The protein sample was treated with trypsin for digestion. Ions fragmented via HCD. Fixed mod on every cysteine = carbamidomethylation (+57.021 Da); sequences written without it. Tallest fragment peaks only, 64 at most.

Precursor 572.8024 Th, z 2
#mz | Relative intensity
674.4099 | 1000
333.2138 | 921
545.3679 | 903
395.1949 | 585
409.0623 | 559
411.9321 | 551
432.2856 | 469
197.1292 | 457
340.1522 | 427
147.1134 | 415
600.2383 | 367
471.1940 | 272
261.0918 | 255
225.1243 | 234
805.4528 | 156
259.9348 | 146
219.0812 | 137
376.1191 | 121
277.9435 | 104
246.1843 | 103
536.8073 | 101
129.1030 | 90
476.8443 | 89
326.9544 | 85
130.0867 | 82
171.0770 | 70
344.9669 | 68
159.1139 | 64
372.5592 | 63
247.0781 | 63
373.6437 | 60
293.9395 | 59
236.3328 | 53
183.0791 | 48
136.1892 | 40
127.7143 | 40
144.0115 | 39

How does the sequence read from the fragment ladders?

The precursor's neutral mass is 1143.590 Da, given m/z 572.8024 and charge 2+.

With water plus a proton (19.018) as the starting point, the y ladder from the C-terminus reads:
y1 147.1134: +128.0956 = K
y2 246.1843: +99.0709 = V
y3 333.2138: +87.0295 = S
y4 432.2856: +99.0718 = V
y5 545.3679: +113.0823 = L/I
y6 674.4099: +129.0420 = E
y7 805.4528: +131.0429 = M
Difference between MH+ and the last y ion: 339.14 = an unassigned stretch

The b ladder begins at 1.007 (a proton) and is read from the N-terminus:
b 225.1243: +224.1170 = an unassigned stretch
b 340.1522: +115.0279 = D
b 471.1940: +131.0418 = M
b 600.2383: +129.0443 = E

Together the steps give <224.1170>DMELVSVK, with each open stretch written as its mass. Each L may be isoleucine.

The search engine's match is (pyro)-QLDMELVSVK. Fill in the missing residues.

224.1170 Da is (pyro)-QL, whose residues add up to 224.116.
Whole peptide: calculated 1143.585 Da, measured 1143.590.

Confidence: 99%
Assigned peaks:
ion	m/z
y1-H2O	129.1030
y1-NH3	130.0867
y1	147.1134
a2	197.1292
int. DM-CO	219.0812
b2	225.1243
y2	246.1843
int. DM	247.0781
int. ME	261.0918
y3	333.2138
b3	340.1522
int. DME	376.1191
y4	432.2856
b4	471.1940
y5	545.3679
b5	600.2383
y6	674.4099
y7	805.4528